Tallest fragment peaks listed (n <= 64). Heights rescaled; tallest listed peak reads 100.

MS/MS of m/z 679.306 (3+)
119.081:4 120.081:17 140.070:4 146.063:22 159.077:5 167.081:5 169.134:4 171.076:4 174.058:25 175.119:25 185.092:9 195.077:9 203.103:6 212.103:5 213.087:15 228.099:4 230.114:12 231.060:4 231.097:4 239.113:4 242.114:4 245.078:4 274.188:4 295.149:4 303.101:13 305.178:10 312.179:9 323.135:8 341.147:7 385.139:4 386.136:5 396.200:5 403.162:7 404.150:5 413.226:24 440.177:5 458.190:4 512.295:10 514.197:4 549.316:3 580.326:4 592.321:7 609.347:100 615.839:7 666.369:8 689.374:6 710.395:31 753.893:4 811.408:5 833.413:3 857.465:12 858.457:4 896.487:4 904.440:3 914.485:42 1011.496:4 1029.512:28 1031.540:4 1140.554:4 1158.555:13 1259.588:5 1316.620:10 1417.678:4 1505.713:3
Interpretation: [+42.0106]-METQSTGTEDGFTPVTHR
Assignment confidence: very strong, 99%
Mods: acetylation on the N-terminus
Bonds covered: 15 of 17
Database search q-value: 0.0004
Protein: RNA-binding protein PNO1 (Pno1, Q9CPS7)
Organism: Mus musculus
Observed mass: 2034.896 Da
Order taken from the database: Q4-S5, G7-T8
Marked peaks:
m/z 175.12: y1
m/z 312.18: y2
m/z 413.23: y3
m/z 512.30: y4
m/z 609.35: y5
m/z 305.18: y5++
m/z 710.40: y6
m/z 857.47: y7
m/z 914.49: y8
m/z 1029.51: y9
m/z 1158.56: y10
m/z 1316.62: y12
m/z 1417.68: y13
m/z 174.06: b1
m/z 303.10: b2
m/z 404.15: b3
m/z 295.15: y2-NH3
m/z 396.20: y3-NH3
m/z 592.32: y5-NH3
m/z 1011.50: y9-H2O
m/z 1140.55: y10-H2O
m/z 386.14: b3-H2O
m/z 514.20: b4-H2O
m/z 146.06: a1
m/z 159.08: int. TG
m/z 203.10: int. ET-CO
m/z 212.10: int. TQ-H2O
m/z 213.09: int. ET-H2O
m/z 230.11: int. TQ
m/z 231.10: int. ET
m/z 239.11: int. TH
m/z 245.08: int. ED
m/z 120.08: imm(F)

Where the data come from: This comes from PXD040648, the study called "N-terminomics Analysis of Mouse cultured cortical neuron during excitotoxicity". Derived from Mus musculus. RIPA lysates, acetone precipitation, reduction/alkylation, light/heavy formaldehyde dimethylation, 1:1 mixing, trypsin digestion, polyglycerol-aldehyde negative selection of N-terminal peptides (TAILS), SDB-RPS desalting, fractionation, LC-MS/MS on LTQ-Orbitrap. Conditions of this sample: strain: C57BL/6; material: primary cortical neurons (embryonic, 7 days in vitro); medium: neurobasal medium with B27; extract: N-terminal peptide enrichment (TAILS); fraction: fraction 1. Peptides were produced with trypsin as the protease. Acquisition details: instrument LTQ Orbitrap, fragmentation HCD.